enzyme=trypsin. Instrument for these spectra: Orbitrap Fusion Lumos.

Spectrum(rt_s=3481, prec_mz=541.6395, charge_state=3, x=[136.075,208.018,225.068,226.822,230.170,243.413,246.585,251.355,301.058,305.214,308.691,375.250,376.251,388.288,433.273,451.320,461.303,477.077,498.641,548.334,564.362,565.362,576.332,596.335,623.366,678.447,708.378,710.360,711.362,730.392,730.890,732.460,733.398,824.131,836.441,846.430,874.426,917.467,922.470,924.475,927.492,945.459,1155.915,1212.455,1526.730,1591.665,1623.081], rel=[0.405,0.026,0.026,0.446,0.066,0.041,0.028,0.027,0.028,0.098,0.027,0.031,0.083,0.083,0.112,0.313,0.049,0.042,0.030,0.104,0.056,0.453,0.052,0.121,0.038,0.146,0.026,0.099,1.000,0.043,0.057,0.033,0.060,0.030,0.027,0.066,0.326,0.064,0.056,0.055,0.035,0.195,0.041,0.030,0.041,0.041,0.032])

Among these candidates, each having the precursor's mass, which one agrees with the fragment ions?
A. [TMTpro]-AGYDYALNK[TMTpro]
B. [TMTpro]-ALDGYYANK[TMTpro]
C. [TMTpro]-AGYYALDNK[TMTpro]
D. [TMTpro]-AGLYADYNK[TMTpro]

[TMTpro]-AGYDYALNK[TMTpro] (A). Counting the matched b and y ions gives 10 for A, 3 for B, 5 for C and 4 for D.

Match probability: 99%
Annotated peaks: Y immonium = 136.075, tag ion = 305.214, y4 2+ = 375.250, b1 = 376.251, b2 = 433.273, y1 = 451.320, y2-NH3 = 548.334, y2 = 565.362, b3 = 596.335, y3 = 678.447, b4 = 711.362, y4-NH3 = 732.460, a5 = 846.430, b5 = 874.426, a6 = 917.467, b6 = 945.459